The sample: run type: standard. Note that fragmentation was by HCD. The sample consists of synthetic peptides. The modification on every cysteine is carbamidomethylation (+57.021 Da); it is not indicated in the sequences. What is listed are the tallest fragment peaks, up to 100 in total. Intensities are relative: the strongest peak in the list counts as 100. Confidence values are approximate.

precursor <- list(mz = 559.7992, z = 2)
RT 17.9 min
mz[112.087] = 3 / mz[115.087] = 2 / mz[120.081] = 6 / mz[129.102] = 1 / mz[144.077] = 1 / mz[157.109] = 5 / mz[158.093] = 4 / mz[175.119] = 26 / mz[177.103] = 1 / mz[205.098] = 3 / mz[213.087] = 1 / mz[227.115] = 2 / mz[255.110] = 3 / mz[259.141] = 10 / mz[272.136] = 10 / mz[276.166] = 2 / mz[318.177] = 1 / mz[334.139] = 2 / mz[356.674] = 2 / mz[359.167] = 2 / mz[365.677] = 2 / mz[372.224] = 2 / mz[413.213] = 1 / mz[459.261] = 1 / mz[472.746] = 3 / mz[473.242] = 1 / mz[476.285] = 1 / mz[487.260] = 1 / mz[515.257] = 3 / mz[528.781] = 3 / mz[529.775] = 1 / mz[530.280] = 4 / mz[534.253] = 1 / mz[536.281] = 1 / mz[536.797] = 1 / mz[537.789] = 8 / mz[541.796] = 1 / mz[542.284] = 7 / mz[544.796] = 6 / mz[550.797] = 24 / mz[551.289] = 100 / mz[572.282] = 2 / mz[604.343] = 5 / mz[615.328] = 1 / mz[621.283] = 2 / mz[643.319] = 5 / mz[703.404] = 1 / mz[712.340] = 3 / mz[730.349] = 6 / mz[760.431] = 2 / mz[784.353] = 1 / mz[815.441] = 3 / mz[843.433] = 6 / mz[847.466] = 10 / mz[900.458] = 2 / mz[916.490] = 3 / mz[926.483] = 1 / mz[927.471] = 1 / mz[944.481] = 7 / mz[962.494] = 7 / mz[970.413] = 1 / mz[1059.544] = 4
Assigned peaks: y1 +R (175.119); y2 +T (276.166); y4 +SL (476.285); y6 +GA (604.343); y7 +V (703.404); y8 +G (760.431); y9 +S (847.466); y10 +D (962.494); b2 +RD (272.136); b3 +S (359.167); b5 +GV (515.257); b6 +G (572.282); b7 +A (643.319); b8 +S (730.349); b8++ (365.677); b9 +L (843.433); b10 +T (944.481); b10++ (472.746); y1-H2O (157.109); y1-NH3 (158.093); y2-NH3 (259.141); y3-NH3 (372.224); y4-NH3 (459.261); y10-NH3++ (473.242); b2-NH3 (255.110); b8-H2O (712.340); b8-H2O++ (356.674); b9-H2O++ (413.213); a5 (487.260); a9 (815.441); a10 (916.490); parent-H2O++ (550.797); parent-NH3++ (551.289); Imm-R-NH3 (112.087)
Proposed peptides:
  RDSGVGASLTR - almost certain
Molecular formula: C44H79N17O17 | Precursor error: -0.1 ppm | Explained intensity: 80% | Bond coverage: 10 of 10 | Order not fixed by the main ion series: none